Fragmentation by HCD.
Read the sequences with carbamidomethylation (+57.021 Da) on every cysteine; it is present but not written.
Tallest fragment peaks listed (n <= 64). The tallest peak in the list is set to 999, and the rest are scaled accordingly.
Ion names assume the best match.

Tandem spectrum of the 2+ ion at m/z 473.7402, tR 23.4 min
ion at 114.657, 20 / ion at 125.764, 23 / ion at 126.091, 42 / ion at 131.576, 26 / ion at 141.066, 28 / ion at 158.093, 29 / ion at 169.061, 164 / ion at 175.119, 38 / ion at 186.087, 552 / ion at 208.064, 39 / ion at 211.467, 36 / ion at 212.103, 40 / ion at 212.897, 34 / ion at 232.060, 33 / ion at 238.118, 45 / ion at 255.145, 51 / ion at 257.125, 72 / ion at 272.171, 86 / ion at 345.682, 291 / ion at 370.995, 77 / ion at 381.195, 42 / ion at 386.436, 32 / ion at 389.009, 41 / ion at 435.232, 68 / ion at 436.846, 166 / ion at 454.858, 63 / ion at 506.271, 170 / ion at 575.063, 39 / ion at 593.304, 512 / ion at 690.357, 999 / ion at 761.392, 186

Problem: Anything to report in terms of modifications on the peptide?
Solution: Modifications to report: none.

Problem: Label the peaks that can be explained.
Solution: y1 = 175.12; y2 = 272.17; y3 = 435.23; y4 = 506.27; y5 = 593.30; y6 = 690.36; y6++ = 345.68; y7 = 761.39; y7++ = 381.20; b2 = 186.09; b3 = 257.13; y2-NH3 = 255.15; b2-NH3 = 169.06; a2 = 158.09

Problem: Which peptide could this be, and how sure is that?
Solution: ANAPSAYPR
P(correct): 99%

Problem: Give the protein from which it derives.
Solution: Serpin A9 (SERPINA9, Q86WD7), residues 24 to 32.